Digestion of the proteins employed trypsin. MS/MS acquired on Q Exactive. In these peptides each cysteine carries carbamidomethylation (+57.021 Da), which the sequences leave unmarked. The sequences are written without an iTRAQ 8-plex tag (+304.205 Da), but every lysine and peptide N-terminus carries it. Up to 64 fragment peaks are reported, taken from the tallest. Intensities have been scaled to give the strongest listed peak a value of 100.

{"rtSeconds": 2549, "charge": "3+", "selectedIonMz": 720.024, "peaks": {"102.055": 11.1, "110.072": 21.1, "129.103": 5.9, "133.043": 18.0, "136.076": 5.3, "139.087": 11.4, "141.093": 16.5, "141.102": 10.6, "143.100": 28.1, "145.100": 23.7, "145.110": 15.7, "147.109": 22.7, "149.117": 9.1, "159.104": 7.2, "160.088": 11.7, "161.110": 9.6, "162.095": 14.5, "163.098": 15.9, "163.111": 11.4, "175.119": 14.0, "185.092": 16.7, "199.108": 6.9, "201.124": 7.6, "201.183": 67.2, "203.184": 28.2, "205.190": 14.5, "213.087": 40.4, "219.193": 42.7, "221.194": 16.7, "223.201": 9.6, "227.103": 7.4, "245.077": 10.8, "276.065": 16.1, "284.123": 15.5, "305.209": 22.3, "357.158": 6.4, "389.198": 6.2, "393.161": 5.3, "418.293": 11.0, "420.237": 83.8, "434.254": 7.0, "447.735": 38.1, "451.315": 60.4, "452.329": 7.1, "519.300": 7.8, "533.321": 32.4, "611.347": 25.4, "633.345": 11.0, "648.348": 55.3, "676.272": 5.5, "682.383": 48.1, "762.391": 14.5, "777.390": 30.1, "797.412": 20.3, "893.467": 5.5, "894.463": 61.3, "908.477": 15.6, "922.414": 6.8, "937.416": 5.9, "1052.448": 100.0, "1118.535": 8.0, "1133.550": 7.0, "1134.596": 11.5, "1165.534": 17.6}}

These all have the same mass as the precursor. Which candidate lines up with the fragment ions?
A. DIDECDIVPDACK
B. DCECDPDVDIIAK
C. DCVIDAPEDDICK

Candidate A.

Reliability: near certain, 99%
Interpreted peaks: Imm-E at 102.055, Imm-C(cam) at 133.043, PD-CO internal at 185.092, PD internal at 213.087, DE internal at 245.077, CD internal at 276.065, PDA internal at 284.123, whole tag at 305.209, b1 at 420.237, y5^2 at 447.735, y1 at 451.315, b2 at 533.321, y2 at 611.347, b3 at 648.348, y3 at 682.383, b4 at 777.390, y4 at 797.412, y5 at 894.463, b5 at 937.416, b6 at 1052.448, b7 at 1165.534